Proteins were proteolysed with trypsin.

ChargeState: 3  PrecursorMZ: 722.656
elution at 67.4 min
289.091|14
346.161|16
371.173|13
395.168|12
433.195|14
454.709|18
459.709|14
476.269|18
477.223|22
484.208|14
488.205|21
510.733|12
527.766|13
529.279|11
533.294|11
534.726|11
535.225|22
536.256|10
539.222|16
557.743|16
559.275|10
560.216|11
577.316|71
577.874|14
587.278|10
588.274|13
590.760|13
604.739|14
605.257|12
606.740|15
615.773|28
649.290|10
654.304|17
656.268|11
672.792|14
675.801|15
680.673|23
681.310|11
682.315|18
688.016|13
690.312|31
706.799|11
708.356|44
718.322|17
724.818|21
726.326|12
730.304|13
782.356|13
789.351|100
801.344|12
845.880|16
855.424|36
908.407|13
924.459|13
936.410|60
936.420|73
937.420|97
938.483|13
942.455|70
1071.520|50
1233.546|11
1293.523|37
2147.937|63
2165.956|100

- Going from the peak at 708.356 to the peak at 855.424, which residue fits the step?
  The step is 147.068; phenylalanine (F) has residue mass 147.068 and matches it.

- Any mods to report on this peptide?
  Yes, it is modified: carbamidomethylation on C9.

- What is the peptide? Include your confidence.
  SDREVMAFC[Carbamidomethyl]QSFMTELSK
Est. probability: 0.99

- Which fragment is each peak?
  459.71 b8-H2O++, 476.27 y4+, 488.21 b4+, 577.32 y5+, 587.28 b5+, 615.77 y10++, 656.27 b11++, 708.36 y6+, 789.35 b7+, 855.42 y7+, 936.42 b8+, 942.46 y8+, 1293.52 b11-H2O+, 2165.96 parent+

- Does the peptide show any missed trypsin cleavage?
  Uncut after R3; total 1.

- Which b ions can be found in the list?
  b4, b5, b7, b8 and b11.